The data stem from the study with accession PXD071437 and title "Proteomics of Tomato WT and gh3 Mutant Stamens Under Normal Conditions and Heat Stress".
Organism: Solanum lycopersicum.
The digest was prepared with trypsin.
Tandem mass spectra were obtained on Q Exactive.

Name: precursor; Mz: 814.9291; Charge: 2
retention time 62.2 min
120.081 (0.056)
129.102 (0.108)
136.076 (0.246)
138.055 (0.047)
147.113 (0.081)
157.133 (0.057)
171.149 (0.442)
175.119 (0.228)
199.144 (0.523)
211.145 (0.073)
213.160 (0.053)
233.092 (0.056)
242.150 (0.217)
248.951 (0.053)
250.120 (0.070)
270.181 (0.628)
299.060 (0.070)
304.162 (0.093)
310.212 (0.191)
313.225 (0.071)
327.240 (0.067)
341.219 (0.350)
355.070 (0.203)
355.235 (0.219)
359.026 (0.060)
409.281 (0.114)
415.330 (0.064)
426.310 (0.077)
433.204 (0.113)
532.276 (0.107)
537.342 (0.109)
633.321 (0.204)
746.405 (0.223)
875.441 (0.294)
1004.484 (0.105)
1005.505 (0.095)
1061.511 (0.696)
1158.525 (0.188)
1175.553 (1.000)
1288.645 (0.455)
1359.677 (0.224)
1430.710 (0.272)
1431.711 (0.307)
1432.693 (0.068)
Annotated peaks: 175.119 y1 +R | 304.162 y2 +E | 433.204 y3 +E | 532.276 y4 +V | 633.321 y5 +T | 746.405 y6 +L | 875.441 y7 +E | 1004.484 y8 +E | 1061.511 y9 +G | 1175.553 y10 +N | 1288.645 y11 +L | 1359.677 y12 +A | 1430.710 y13 +A | 199.144 b2 +VV | 270.181 b3 +A | 341.219 b4 +A | 1158.525 y10-NH3 | 171.149 a2 | 313.225 a4 | 242.150 int VAA | 355.235 int VAAL | 1431.711 y13 isotope
Likeliest peptide: VVAALNGEELTVEER - confident, 99%
PTMs: none
Molecular formula: C69H117N19O26
Calculated mass: 1627.8417 Da
Intensity explained: 78%
Backbone bonds with an ion: 13 of 14
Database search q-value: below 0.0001